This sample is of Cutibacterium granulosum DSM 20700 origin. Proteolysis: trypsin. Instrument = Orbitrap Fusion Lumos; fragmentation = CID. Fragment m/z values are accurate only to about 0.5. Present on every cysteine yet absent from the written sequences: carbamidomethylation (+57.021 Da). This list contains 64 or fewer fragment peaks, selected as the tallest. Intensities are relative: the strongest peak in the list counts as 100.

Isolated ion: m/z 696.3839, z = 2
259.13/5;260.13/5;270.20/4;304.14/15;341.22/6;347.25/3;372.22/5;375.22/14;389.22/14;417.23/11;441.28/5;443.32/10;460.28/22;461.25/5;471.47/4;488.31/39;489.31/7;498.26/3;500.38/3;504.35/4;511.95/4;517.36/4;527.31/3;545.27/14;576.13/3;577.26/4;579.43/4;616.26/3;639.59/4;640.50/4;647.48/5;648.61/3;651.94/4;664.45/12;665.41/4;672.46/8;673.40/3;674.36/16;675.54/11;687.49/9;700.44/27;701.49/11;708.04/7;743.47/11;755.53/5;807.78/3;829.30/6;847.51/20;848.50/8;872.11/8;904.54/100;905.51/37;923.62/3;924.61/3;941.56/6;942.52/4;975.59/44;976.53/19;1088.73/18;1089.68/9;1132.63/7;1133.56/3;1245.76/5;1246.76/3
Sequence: FGVLAGFPVEDIK
Match confidence: confident
Modified residues: none | Molecular formula: C67H102N14O18 | Calculated mass: 1390.7497 Da | Precursor error: +2.6 ppm | Intensity explained: 75% | Bonds covered: 9 of 12 | From protein: Elongation factor G (fusA, A0A9X5LUN3) | Protein's organism: Cutibacterium granulosum
Peaks accounted for: 260.13 = y2 | 304.14 = b3 | 375.22 = y3 | 389.22 = a4 | 417.23 = b4 | 460.28 = a5 | 488.31 = b5 | 489.31 = b5 isotope | 504.35 = y4 | 517.36 = a6 | 527.31 = b6-H2O | 545.27 = b6 | 664.45 = a7 | 674.36 = b7-H2O | 687.49 = p-H2O 2+ | 700.44 = y6 | 701.49 = y6 isotope | 847.51 = y7 | 848.50 = y7 isotope | 904.54 = y8 | 905.51 = y8 isotope | 975.59 = y9 | 976.53 = y9 isotope | 1088.73 = y10 | 1089.68 = y10 isotope | 1132.63 = b11 | 1133.56 = b11 isotope | 1245.76 = b12 | 1246.76 = b12 isotope